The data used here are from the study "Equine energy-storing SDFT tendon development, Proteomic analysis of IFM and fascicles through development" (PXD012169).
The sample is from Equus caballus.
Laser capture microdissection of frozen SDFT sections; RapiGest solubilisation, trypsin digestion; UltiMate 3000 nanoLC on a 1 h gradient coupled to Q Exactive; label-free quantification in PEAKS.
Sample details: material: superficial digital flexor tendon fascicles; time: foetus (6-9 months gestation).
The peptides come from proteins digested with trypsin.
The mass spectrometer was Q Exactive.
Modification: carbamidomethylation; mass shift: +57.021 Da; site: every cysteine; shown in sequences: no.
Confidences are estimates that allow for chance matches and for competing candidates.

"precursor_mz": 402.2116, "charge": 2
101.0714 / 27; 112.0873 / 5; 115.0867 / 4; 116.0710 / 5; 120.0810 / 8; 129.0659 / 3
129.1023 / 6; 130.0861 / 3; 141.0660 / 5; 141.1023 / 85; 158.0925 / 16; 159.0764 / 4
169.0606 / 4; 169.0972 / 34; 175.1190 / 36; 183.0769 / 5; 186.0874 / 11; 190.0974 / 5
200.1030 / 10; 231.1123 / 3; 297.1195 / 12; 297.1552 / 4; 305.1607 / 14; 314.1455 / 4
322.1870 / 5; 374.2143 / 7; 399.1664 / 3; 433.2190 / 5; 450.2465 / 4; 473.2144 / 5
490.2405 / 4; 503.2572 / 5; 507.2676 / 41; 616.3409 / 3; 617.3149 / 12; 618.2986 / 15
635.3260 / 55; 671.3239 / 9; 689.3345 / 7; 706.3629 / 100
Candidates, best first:
1. PAQGQFR (confidence 99%)
Mods: none | Formula: C35H54N12O10 | Precursor mass error: +0.1 ppm | Explained intensity: 83% | Bonds covered: 6 of 6 | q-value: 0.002 | Organism: Equus caballus | Order taken from the database: none
Fragment assignments: imm. Q 101.0714 | imm. R-NH3 112.0873 | imm. F 120.0810 | a2+ 141.1023 | y1-NH3+ 158.0925 | b2+ 169.0972 | y1+ 175.1190 | internal-QG 186.0874 | internal-AQ 200.1030 | b3+ 297.1552 | y2-NH3+ 305.1607 | internal-QGQ 314.1455 | y2+ 322.1870 | y3-NH3+ 433.2190 | y3+ 450.2465 | y4-NH3+ 490.2405 | y4+ 507.2676 | y5-NH3+ 618.2986 | y5+ 635.3260 | y6-NH3+ 689.3345 | y6+ 706.3629